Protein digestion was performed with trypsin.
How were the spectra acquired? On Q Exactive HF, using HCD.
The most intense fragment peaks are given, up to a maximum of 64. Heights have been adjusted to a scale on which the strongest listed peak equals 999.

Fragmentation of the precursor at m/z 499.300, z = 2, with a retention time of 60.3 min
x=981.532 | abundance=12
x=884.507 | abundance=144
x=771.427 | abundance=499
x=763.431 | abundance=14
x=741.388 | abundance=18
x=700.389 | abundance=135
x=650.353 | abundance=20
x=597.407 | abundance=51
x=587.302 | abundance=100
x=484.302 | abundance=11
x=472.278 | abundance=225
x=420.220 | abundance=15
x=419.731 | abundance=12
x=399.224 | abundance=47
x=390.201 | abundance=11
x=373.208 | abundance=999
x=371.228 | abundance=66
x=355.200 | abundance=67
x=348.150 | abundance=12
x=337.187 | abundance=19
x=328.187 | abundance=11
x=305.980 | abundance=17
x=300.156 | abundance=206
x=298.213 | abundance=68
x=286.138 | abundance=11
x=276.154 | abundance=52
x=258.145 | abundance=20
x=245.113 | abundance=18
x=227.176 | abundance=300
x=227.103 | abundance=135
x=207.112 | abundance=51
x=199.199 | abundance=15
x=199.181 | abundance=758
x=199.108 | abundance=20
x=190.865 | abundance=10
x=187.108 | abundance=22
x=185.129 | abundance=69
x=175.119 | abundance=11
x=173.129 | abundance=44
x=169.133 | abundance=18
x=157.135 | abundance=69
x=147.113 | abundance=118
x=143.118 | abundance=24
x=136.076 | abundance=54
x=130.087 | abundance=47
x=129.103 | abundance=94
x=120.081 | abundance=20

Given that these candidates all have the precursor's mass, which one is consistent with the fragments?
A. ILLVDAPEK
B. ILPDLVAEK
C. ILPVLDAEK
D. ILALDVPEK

The peptide is ILALDVPEK (D). Matches (b and y ions) = 6 for A, 5 for B, 5 for C and 10 for D.

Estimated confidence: 0.99
Interpreted peaks: 147.113 (y1) | 276.154 (y2) | 373.208 (y3) | 472.278 (y4) | 587.302 (y5) | 700.389 (y6) | 771.427 (y7) | 884.507 (y8) | 227.176 (b2) | 298.213 (b3) | 129.103 (y1-18) | 130.087 (y1-17) | 258.145 (y2-18) | 355.200 (y3-18) | 199.181 (a2) | 157.135 (internal LA-28) | 185.129 (internal LA) | 199.108 (internal PE-28) | 227.103 (internal PE) | 300.156 (internal ALD) | 328.187 (internal LDV) | 399.224 (internal ALDV)